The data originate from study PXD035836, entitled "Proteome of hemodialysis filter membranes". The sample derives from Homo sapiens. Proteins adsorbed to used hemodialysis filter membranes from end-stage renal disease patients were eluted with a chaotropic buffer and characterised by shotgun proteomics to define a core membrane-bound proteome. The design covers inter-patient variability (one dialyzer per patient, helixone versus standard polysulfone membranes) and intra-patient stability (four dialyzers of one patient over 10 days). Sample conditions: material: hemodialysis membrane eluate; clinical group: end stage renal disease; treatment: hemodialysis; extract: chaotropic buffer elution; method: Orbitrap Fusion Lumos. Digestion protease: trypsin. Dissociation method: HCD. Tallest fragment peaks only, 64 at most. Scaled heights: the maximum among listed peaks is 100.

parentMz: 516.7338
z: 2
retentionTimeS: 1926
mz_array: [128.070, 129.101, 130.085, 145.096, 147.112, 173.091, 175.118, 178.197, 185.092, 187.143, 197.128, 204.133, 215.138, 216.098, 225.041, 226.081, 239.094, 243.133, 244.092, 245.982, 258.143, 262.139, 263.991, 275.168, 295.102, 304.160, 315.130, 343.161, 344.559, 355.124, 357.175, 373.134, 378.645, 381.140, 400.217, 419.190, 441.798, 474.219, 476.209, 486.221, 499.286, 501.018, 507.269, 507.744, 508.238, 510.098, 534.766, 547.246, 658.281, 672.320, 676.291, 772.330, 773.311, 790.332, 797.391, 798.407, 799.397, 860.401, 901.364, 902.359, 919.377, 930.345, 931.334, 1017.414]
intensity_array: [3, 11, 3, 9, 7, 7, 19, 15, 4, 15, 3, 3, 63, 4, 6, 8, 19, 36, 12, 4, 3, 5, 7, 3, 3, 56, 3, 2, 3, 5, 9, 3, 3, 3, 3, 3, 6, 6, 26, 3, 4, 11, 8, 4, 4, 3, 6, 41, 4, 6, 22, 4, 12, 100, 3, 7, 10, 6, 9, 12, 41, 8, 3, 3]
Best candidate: IENEAGDER, probability 99%
Calculated monoisotopic mass: 1031.4520 Da
Precursor mass error: +1.0 ppm
Intensity explained: 67%
From protein: Inter-alpha-trypsin inhibitor heavy chain H2 (ITIH2, P19823)
Residues: 630-638
Taxon: Homo sapiens
Peptide ends: one end was not made by the enzyme
Fragment ions: y1+ = 175.118, a2+ = 215.138, EN-CO internal = 216.098, EN-H2O internal = 226.081, b2+ = 243.133, EN internal = 244.092, y2+ = 304.160, NEA internal = 315.130, ENE-H2O internal = 355.124, b3+ = 357.175, ENE internal = 373.134, y3+ = 419.190, y4+ = 476.209, b4+ = 486.221, y5+ = 547.246, y6-H2O+ = 658.281, y6+ = 676.291, y7-H2O+ = 772.330, y7-NH3+ = 773.311, y7+ = 790.332, y8-H2O+ = 901.364, y8-NH3+ = 902.359, y8+ = 919.377